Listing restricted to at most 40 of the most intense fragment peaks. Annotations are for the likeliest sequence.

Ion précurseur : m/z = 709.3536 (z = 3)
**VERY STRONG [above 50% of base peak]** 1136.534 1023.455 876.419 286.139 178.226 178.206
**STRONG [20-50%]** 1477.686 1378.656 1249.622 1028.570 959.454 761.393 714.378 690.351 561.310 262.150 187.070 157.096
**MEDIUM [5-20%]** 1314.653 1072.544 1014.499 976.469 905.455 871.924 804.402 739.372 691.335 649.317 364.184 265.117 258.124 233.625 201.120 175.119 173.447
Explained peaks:
157.096 b2
175.119 y1
187.070 int GE
262.150 y2
265.117 int TY
286.139 b3
364.184 int VTY
561.310 y4
649.317 b6
690.351 y5
739.372 y12++
761.393 y6
876.419 y7
959.454 y8-CH4SO
976.469 b17++
1023.455 y8
1136.534 y9
1249.622 y10
1378.656 y11
ID: VGEVTYVELLM[Oxidation]DAEGK[GG]SR
Confidence: 99%
Modifications: oxidation on M11 and a diglycine remnant of ubiquitin on K16
Theoretical neutral mass: 2125.0361 Da
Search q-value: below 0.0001
From protein: Heterogeneous nuclear ribonucleoprotein M (HNRNPM, P52272)
Order not shown by the fragments: V1-G2, V4-Y6, G15-K16

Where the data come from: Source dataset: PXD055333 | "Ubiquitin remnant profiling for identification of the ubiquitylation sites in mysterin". Derived from Homo sapiens. Conditions of this sample: strain: HEK293T; material: cells; genotype: mysterin RING finger and ATPase mutant (H4014N/K2426A/K2775A) overexpression; extract: K-ε-GG ubiquitin remnant peptide enrichment. Proteins were cut into peptides with trypsin. MS2 spectra: HCD, acquired on Orbitrap Fusion Lumos.